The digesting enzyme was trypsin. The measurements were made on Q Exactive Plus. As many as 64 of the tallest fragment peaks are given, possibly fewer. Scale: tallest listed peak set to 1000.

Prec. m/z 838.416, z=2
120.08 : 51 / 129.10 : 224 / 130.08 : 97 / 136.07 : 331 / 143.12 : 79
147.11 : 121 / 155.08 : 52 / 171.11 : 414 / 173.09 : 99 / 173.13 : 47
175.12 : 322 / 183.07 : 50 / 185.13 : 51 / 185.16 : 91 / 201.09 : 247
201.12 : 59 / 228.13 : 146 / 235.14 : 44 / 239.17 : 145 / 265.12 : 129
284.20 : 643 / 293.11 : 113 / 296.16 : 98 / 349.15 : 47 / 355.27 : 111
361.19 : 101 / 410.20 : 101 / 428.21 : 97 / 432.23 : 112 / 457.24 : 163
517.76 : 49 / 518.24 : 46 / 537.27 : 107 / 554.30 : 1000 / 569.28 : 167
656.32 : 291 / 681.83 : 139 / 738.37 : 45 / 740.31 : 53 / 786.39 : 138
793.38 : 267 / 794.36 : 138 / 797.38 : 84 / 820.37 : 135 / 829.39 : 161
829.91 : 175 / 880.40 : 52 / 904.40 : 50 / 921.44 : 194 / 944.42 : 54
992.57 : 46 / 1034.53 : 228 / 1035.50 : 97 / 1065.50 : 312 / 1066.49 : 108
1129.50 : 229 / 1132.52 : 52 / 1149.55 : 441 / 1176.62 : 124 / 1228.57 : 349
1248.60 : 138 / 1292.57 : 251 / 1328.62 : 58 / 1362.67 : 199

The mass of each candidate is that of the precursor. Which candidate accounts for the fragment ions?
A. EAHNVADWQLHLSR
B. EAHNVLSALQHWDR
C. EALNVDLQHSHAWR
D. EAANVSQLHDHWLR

C, which is EALNVDLQHSHAWR.

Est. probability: 99%
Peaks accounted for: 173.09 (a2) | 175.12 (y1) | 183.07 (b2-H2O) | 201.09 (b2) | 296.16 (b3-H2O) | 361.19 (y2) | 410.20 (b4-H2O) | 428.21 (b4) | 432.23 (y3) | 517.76 (y8²⁺) | 569.28 (y4) | 656.32 (y5) | 681.83 (y11²⁺) | 738.37 (y12²⁺) | 793.38 (y6) | 829.39 (p-H2O²⁺) | 829.91 (p-NH3²⁺) | 904.40 (y7-NH3) | 921.44 (y7) | 1034.53 (y8) | 1132.52 (y9-NH3) | 1149.55 (y9) | 1248.60 (y10) | 1362.67 (y11)